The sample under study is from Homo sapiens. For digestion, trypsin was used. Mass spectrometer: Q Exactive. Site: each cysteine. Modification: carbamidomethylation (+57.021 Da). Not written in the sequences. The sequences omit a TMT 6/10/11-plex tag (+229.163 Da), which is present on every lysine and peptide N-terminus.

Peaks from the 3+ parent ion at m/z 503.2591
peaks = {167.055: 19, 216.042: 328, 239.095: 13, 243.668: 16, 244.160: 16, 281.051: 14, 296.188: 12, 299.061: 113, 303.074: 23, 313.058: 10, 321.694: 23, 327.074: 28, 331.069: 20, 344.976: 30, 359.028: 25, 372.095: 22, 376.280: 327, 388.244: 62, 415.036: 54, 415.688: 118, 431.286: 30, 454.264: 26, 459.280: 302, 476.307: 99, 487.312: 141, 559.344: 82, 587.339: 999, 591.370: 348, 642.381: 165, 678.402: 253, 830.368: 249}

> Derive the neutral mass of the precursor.
1506.755 Da, obtained as 3 × (m/z − 1.00728).

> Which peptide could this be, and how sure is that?
GTAQY(+79.97)SSQK (confidence 0.99)

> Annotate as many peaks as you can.
| m/z | ion |
|---|---|
| 587.339 | b4 |
| 591.370 | y3 |
| 216.042 | immonium Y(ph) |
| 376.280 | y1 |
| 459.280 | b3 |
| 678.402 | y4 |
| 830.368 | b5 |
| 487.312 | y2-NH3 |
| 559.344 | a4 |
| 388.244 | b2 |
| 431.286 | a3 |
| 303.074 | internal-Y(+79.97)S-CO |
| 372.095 | internal-QY(+79.97) |
| 331.069 | internal-Y(+79.97)S |
| 244.160 | y2-NH3(2+) |
| 296.188 | y3(2+) |
| 313.058 | internal-Y(+79.97)S-H2O |

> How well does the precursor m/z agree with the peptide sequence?
Since the calculated m/z is 503.2568, the error works out to +4.6 ppm.

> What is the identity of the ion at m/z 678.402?
The identity of the m/z 678.402 peak is y4: the last 4 residues (SSQK), charge 1+.

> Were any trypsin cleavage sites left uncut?
No site was missed.